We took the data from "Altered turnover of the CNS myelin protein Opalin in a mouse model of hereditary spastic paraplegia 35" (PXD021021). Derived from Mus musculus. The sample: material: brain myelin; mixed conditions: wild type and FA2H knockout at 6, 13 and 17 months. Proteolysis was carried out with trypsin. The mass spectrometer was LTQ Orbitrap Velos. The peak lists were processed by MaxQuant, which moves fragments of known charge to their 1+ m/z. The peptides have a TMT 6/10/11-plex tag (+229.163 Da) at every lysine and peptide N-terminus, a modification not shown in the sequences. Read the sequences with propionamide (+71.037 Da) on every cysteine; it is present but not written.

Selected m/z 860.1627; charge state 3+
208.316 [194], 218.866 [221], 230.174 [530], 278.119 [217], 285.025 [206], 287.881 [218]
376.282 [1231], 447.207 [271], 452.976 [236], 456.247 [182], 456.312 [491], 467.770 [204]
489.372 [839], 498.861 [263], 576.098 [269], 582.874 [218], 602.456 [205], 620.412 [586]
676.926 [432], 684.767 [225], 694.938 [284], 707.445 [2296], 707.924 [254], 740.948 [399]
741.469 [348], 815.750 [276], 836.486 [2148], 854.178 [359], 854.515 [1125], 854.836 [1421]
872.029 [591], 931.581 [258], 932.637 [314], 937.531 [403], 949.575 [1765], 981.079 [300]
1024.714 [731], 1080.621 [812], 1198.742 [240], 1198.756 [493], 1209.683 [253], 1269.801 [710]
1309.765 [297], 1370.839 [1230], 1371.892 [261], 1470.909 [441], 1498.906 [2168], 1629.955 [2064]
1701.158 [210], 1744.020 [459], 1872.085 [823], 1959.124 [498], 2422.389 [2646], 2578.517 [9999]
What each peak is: 376.282 (y1), 489.372 (y2), 620.412 (y3), 707.445 (y4), 836.486 (y5), 949.575 (y6), 1080.621 (y7), 456.312 (b5 2+), 1024.714 (b6), 1198.742 (b7), 1269.801 (b8), 1370.839 (b9), 1498.906 (b10), 1629.955 (b11), 872.029 (b12 2+), 1872.085 (b13), 1959.124 (b14), 676.926 (b9-H2O 2+), 740.948 (b10-H2O 2+), 1470.909 (a10), 854.178 (precursor-H2O 3+), 854.515 (precursor-NH3 3+), 2578.517 (precursor), 230.174 (cleaved tag)
Candidates, best first:
1. AGKPVICATQMLESMIK | 0.99
Modified residues: only the fixed ones; Precursor mass error: -0.1 ppm; Matched intensity: 74%; Cleavages seen: 12 of 16; Organism: Mus musculus; Order not fixed by the main ion series: A1-V5